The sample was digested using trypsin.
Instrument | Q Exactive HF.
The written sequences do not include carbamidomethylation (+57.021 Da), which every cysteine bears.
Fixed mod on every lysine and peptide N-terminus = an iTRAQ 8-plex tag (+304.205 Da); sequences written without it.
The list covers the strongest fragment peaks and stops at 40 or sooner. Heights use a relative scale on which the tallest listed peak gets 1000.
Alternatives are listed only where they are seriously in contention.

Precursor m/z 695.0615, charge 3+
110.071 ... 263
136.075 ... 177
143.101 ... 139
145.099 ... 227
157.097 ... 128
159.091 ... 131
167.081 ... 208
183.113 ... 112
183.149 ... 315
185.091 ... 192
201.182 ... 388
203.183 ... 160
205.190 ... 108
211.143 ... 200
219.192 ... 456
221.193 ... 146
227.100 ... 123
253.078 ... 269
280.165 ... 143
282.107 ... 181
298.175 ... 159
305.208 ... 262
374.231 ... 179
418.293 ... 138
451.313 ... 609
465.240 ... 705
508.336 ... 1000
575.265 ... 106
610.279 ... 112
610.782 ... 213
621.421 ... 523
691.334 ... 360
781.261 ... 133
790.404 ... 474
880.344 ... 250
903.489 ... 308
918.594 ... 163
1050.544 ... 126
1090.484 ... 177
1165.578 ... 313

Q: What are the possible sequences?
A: CPEVLFDPSLIGK 0.99

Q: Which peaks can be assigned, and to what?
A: 157.097 int. PS-28; 167.081 int. PS-18; 185.091 int. PS; 227.100 int. PE; 280.165 int. PSL-18; 298.175 int. PSL; 451.313 y1; 465.240 b1; 508.336 y2; 621.421 y3; 691.334 b3; 790.404 b4; 903.489 b5; 918.594 y6; 1050.544 b6; 1165.578 b7

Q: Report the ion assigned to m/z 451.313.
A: m/z 451.313 is due to y1, that is, the last residue (K), charge 1+.

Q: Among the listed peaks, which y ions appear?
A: y1, y2, y3 and y6.